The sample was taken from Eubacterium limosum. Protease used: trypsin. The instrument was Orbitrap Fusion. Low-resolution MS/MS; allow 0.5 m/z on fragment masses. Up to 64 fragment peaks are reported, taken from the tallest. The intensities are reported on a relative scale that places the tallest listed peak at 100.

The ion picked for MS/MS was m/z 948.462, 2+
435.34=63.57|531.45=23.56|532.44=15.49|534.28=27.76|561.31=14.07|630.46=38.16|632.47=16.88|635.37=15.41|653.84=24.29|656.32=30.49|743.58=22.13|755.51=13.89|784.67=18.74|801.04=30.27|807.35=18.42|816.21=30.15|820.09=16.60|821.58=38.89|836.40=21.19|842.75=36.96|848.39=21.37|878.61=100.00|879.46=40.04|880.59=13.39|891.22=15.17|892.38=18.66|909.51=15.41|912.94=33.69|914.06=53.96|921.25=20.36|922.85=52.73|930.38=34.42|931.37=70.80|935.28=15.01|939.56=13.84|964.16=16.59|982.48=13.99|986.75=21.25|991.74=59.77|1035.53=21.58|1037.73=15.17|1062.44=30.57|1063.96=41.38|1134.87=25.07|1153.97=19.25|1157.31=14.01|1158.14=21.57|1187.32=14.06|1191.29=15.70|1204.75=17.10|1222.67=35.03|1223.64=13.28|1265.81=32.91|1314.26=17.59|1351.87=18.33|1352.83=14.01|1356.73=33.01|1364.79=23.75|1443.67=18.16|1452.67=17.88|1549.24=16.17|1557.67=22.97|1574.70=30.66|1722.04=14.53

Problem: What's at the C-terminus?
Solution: R (arginine).

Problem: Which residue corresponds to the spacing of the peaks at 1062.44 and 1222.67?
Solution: For a gap of 160.23, the match is cysteine (C) with carbamidomethylation, with residue mass 160.03.

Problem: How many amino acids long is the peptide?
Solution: 18 amino acid residues.

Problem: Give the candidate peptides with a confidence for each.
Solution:
* IGTGDTEC[+57.0215]ALGGETVLFR, probability 99%

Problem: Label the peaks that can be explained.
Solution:
| m/z | ion |
|---|---|
| 435.34 | y3 |
| 534.28 | y4 |
| 635.37 | y5 |
| 821.58 | y7 |
| 878.61 | y8 |
| 991.74 | y9 |
| 1062.44 | y10 |
| 1222.67 | y11 |
| 1351.87 | y12 |
| 1452.67 | y13 |
| 784.67 | y14 2+ |
| 1574.70 | b16 |
| 1722.04 | b17 |
| 1204.75 | y11-H2O |
| 656.32 | b7-H2O |
| 1443.67 | b15-H2O |
| 939.56 | p-H2O 2+ |
| 879.46 | y8 13C |
| 1223.64 | y11 13C |
| 1352.83 | y12 13C |

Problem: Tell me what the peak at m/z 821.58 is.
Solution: What appears at m/z 821.58 is y7, namely the last 7 residues (GETVLFR), charge 1+.